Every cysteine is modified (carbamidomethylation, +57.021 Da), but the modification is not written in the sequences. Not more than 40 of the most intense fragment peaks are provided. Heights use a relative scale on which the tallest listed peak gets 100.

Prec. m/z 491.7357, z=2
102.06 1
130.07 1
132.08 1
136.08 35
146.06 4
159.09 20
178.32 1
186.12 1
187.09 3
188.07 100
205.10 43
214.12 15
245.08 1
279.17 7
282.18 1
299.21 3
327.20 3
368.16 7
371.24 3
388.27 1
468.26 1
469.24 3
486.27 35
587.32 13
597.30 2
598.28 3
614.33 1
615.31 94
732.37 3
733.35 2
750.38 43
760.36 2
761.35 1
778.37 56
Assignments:
205.10 → y1
368.16 → y2
371.24 → b3
486.27 → b4
615.31 → b5
778.37 → b6
187.09 → y1-H2O
468.26 → b4-H2O
469.24 → b4-NH3
597.30 → b5-H2O
598.28 → b5-NH3
760.36 → b6-H2O
761.35 → b6-NH3
587.32 → a5
750.38 → a6
245.08 → internal DE
102.06 → imm(E)
136.08 → imm(Y)
159.09 → imm(W)
Ranking:
1. RTLDEYW: 0.99
Modifications: none
Mass error: +1.3 ppm
Share of listed intensity explained: 71%
Cleavages seen: 4 of 6
Source protein: Uromodulin (UMOD, P07911)
Location: 178-184
Organism: Homo sapiens
Measured neutral mass: 981.457 Da
Cleavage: one end was not made by the enzyme
Residues the ladder does not order: R1-L3

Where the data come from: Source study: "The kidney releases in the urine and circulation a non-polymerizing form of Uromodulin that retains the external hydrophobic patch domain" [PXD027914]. Source species: Homo sapiens. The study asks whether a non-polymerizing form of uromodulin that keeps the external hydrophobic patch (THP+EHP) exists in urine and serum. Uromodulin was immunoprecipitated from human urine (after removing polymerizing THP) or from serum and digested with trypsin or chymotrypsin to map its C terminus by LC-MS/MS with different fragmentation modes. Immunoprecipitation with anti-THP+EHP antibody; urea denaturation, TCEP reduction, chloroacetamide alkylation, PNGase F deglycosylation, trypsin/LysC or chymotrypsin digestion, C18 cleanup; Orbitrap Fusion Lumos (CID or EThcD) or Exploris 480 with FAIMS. Digestion was done with chymotrypsin. The spectra were recorded with HCD fragmentation.